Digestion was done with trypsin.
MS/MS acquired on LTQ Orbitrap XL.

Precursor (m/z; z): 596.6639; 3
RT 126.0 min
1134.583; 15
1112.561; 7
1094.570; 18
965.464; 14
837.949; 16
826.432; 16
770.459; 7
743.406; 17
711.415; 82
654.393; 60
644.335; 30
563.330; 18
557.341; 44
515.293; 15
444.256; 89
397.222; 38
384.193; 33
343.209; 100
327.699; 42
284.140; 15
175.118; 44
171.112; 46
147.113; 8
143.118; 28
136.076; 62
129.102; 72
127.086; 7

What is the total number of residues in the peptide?
Its length is 18 residues.

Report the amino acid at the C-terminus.
It is arginine (R).

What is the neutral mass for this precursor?
1786.970 Da, which is the difference m/z − 1.00728 multiplied by 3.

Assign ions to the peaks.
175.118: y1, 343.209: y3, 444.256: y4, 557.341: y5, 654.393: y6, 327.699: y6 2+, 711.415: y7, 1112.561: y11, 837.949: y17 2+, 171.112: b2, 563.330: b6, 1134.583: b12, 143.118: a2

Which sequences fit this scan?
LGVGVHLGQTDGPLTPAR
Match confidence: 0.99
Other candidates: none

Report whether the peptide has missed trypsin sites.
Zero.

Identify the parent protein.
Thiamine-phosphate synthase (thiE, Q88DP1), residues 76 to 93.

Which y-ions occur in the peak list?
y1, y3, y4, y5, y6, y7, y11 and y17.